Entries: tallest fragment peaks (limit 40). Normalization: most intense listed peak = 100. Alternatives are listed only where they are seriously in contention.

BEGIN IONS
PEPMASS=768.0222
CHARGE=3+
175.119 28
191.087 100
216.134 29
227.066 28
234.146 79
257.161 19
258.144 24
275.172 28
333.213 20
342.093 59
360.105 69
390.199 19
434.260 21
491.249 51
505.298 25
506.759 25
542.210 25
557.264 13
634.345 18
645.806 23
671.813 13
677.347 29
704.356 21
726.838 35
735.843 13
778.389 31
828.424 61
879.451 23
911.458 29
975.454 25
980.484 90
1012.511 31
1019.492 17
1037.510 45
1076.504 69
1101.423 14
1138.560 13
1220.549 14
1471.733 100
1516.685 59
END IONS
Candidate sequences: {"TKDTEGNESTTTGTTTSVTDQK": "90%"}
Modifications: none | Molecular formula: C90H152N26O44 | Calculated monoisotopic mass: 2301.0456 Da | Explained intensity: 27% | Backbone bonds with an ion: 9 of 21 | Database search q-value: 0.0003 | Organism: Streptomyces rimosus | Precursor neutral mass: 2301.045 Da
Annotated peaks:
- y2-H2O, 257.161
- y2-NH3, 258.144
- y2, 275.172
- y3, 390.199
- y4, 491.249
- y6, 677.347
- y7, 778.389
- y8, 879.451
- y9, 980.484
- y10-H2O, 1019.492
- y10, 1037.510
- y11, 1138.560

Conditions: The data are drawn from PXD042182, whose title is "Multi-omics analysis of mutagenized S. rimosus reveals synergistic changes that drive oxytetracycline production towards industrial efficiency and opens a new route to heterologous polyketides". Species of origin: Streptomyces rimosus subsp. rimosus. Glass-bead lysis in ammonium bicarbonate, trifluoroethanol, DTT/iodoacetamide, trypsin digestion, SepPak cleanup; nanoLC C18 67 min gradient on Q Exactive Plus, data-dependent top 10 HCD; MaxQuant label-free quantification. The digest was prepared with trypsin. Multiply charged fragments may be listed at their singly charged m/z, since the data were charge-deconvoluted.